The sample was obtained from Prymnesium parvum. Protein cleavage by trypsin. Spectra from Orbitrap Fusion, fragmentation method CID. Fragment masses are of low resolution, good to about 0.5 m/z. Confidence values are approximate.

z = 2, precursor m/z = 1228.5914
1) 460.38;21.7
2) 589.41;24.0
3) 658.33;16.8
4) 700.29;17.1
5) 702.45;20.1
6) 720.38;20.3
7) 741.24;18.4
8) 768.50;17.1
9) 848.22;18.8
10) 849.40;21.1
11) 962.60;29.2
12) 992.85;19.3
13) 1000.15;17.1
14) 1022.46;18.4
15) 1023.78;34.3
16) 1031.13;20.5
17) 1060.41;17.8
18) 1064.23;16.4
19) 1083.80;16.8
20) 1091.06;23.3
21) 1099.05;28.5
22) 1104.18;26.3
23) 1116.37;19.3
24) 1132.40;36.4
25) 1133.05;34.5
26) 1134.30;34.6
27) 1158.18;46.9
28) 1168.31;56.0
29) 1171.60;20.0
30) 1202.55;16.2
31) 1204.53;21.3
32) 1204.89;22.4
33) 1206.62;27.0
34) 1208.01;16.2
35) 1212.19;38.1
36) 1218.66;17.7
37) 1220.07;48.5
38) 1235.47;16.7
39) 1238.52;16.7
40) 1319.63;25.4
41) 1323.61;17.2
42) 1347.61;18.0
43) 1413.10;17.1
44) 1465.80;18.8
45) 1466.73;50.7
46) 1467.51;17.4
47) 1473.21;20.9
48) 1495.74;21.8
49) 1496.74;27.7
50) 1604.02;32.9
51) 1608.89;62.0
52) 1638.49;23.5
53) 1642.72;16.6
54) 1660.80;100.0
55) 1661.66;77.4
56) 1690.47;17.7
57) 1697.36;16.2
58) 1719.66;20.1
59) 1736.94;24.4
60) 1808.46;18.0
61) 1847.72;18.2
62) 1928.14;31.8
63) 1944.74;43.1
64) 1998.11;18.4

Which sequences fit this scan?
NNAIVGNIGHFDNEIQMEALEK
Probability: 99%

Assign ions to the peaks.
460.38 [y4], 589.41 [y5], 702.45 [y6-H2O], 720.38 [y6], 768.50 [a8], 962.60 [a10], 1022.46 [y18^2], 1091.06 [b20^2], 1171.60 [y21^2], 1204.53 [y10], 1220.07 [p-H2O^2], 1319.63 [y11], 1466.73 [y12], 1495.74 [b14], 1604.02 [y13], 1608.89 [b15], 1642.72 [y14-H2O], 1660.80 [y14], 1661.66 [y14 M+1], 1736.94 [b16]

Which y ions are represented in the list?
y4, y5, y6, y10, y11, y12, y13, y14, y18 and y21.

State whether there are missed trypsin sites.
None present.